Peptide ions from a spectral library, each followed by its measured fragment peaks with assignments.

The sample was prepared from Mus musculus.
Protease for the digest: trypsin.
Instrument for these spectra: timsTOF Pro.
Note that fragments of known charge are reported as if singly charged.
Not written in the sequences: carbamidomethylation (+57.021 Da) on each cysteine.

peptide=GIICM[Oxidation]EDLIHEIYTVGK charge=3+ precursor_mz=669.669
[204.133,2] (y2)
[274.122,3] (int IC)
[310.177,3]
[439.257,3]
[505.198,2] (int M[Oxidation]EDL)
[523.210,3]
[552.142,4] (int CM[Oxidation]ED)
[567.313,7] (y5)
[570.269,3]
[579.251,3]
[589.291,3]
[618.987,3]
[636.285,3]
[641.392,3]
[648.852,3]
[654.507,3]
[655.667,3]
[665.224,8]
[671.721,3]
[681.403,4]
[709.886,3]
[729.359,3]
[734.420,3]
[745.193,3]
[757.425,4]
[760.299,3]
[778.317,4]
[803.799,3]
[806.695,2]
[809.439,15] (y7)
[822.444,4]
[845.416,3]
[915.364,7]
[921.463,3]
[946.496,17] (y8)
[1059.579,3] (y9)
[1082.604,3]
[1398.735,4] (y12-H2O)
[1403.589,4]
[1416.734,7] (y12)
[1498.764,3]
[1500.779,3]
[1563.772,34] (y13)
[1591.713,4]
[1631.802,3]
[1641.785,4]
[1659.799,18] (y14-CH4SO)
[1665.775,6]
[1686.807,3]
[1691.860,3]
[1699.841,4]
[1705.777,9] (y14-H2O)
[1723.801,100] (y14)
[1772.877,17] (y15-CH4SO)
[1818.863,4]
[1818.874,6] (y15-H2O)
[1834.038,5]
[1836.882,85] (y15)
[1908.963,3]
[1960.125,3]
[1987.987,16]
[2006.990,22] (parent)
[2007.187,3]
[2008.647,16]
Estimated confidence: 0.99

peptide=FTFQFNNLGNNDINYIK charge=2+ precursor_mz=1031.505
[413.217,1]
[423.260,1] (y3)
[424.187,2]
[496.254,1] (a4)
[524.246,4] (b4)
[537.302,8] (y4)
[643.323,1] (a5)
[650.386,2] (y5)
[655.280,1]
[671.318,3] (b5)
[716.283,1]
[765.415,3] (y6)
[785.359,3] (b6)
[831.287,1]
[854.386,1]
[882.380,1] (b7-NH3)
[899.404,2] (b7)
[901.909,1]
[958.440,1]
[993.494,3] (y8)
[995.461,2] (b8-NH3)
[1010.528,1]
[1012.487,2] (b8)
[1014.484,2]
[1022.501,4] (parent-H2O++)
[1033.813,1]
[1050.519,10] (y9)
[1052.535,2]
[1083.540,1]
[1163.597,2] (y10)
[1184.863,1]
[1258.656,1]
[1261.705,1]
[1277.636,2] (y11)
[1391.691,1] (y12)
[1532.763,1]
[1666.815,2] (y14)
[1798.844,2]
[1813.884,3] (y15)
[1956.891,1]
[2044.980,14]
[2048.908,2]
[2059.612,1]
[2060.044,6]
[2060.796,1]
[2061.375,2]
[2062.003,100] (parent)
[2066.919,65]
[2197.835,1]
Estimated confidence: 0.99